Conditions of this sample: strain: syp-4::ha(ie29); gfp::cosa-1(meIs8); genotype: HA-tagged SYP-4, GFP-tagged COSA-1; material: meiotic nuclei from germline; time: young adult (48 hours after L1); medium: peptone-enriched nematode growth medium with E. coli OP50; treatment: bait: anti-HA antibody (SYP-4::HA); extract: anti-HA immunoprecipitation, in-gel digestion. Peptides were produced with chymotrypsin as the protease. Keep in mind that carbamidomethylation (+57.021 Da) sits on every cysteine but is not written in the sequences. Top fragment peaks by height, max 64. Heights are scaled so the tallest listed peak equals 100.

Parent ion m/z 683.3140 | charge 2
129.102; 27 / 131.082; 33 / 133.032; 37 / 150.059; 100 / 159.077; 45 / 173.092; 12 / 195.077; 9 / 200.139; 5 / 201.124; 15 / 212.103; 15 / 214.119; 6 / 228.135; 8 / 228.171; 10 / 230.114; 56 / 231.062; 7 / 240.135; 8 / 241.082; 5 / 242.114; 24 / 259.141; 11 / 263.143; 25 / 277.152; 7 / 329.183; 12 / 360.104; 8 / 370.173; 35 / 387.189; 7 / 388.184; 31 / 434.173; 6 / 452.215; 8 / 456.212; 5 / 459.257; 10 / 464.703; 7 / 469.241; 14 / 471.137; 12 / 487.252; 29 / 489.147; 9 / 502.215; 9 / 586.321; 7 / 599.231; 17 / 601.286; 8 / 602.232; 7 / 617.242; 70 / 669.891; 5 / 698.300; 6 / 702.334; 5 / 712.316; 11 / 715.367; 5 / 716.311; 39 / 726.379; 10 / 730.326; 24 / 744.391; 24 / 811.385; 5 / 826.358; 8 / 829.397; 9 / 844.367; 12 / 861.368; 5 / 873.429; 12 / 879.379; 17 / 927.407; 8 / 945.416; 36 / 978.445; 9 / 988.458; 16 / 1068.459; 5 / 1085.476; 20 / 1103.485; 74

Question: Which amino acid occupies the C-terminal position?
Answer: M (methionine).

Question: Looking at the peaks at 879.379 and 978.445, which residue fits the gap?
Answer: Difference 99.066, in line with valine (V) (residue mass 99.068).

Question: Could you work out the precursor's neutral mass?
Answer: The expression (m/z − 1.00728) × 2 evaluates to 1364.613 Da.

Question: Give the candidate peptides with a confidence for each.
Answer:
- SATQVKEEDDLM (99%)

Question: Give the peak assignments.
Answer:
* 150.06 = y1
* 263.14 = y2
* 879.38 = y7
* 978.45 = y8
* 159.08 = b2
* 388.18 = b4
* 487.25 = b5
* 744.39 = b7
* 873.43 = b8
* 988.46 = b9
* 1103.49 = b10
* 861.37 = y7-H2O
* 242.11 = b3-H2O
* 370.17 = b4-H2O
* 469.24 = b5-H2O
* 726.38 = b7-H2O
* 1085.48 = b10-H2O
* 131.08 = a2
* 459.26 = a5
* 173.09 = int(AT)
* 200.14 = int(QV-CO)
* 212.10 = int(TQ-H2O)
* 228.14 = int(QV)
* 228.17 = int(VK)
* 230.11 = int(TQ)
* 231.06 = int(DD)
* 329.18 = int(TQV)
* 360.10 = int(EDD)
* 387.19 = int(KEE)
* 489.15 = int(EEDD)
* 502.22 = int(KEED)

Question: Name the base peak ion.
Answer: At m/z 150.059: y1, corresponding to the last residue (M), charge 1+.

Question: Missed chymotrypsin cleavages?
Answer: 1: after L11.

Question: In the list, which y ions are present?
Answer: y1, y2, y7 and y8.

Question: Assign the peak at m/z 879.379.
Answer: Identity of m/z 879.379: y7 - the last 7 residues (KEEDDLM), charge 1+.